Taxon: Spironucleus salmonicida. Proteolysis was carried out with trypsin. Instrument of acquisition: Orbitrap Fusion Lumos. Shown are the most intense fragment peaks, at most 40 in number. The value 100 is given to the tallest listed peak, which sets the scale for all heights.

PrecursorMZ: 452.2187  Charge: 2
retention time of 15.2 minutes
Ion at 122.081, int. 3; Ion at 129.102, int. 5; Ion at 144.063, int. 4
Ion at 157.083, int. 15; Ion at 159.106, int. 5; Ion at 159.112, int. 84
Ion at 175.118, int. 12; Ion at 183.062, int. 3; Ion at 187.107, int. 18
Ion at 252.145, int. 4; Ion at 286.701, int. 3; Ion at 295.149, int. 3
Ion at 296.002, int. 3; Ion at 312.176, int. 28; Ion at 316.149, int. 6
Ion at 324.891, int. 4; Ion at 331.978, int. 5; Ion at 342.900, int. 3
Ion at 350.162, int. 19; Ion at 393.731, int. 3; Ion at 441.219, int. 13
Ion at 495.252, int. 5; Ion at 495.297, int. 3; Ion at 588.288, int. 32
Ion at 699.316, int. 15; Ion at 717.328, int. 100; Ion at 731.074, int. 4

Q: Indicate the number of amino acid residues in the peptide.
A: A total of 7 residues.

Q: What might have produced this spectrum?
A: SVEFEHR
Confidence: 0.99
Other contenders: none in contention

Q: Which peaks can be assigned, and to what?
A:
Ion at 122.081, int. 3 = ?; Ion at 129.102, int. 5 = ?; Ion at 144.063, int. 4 = ?
Ion at 157.083, int. 15 = ?; Ion at 159.106, int. 5 = ?; Ion at 159.112, int. 84 = a2
Ion at 175.118, int. 12 = y1; Ion at 183.062, int. 3 = ?; Ion at 187.107, int. 18 = b2
Ion at 252.145, int. 4 = ?; Ion at 286.701, int. 3 = ?; Ion at 295.149, int. 3 = y2-NH3
Ion at 296.002, int. 3 = ?; Ion at 312.176, int. 28 = y2; Ion at 316.149, int. 6 = b3
Ion at 324.891, int. 4 = ?; Ion at 331.978, int. 5 = ?; Ion at 342.900, int. 3 = ?
Ion at 350.162, int. 19 = y5-H2O 2+; Ion at 393.731, int. 3 = ?; Ion at 441.219, int. 13 = y3
Ion at 495.252, int. 5 = ?; Ion at 495.297, int. 3 = ?; Ion at 588.288, int. 32 = y4
Ion at 699.316, int. 15 = y5-H2O; Ion at 717.328, int. 100 = y5; Ion at 731.074, int. 4 = ?

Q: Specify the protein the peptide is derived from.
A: Glycogen [starch] synthase (SS50377_16125, V6LTE3), residues 239 to 245.

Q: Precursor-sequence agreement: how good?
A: Using the theoretical m/z of 452.2196, one obtains an error of -2.0 ppm.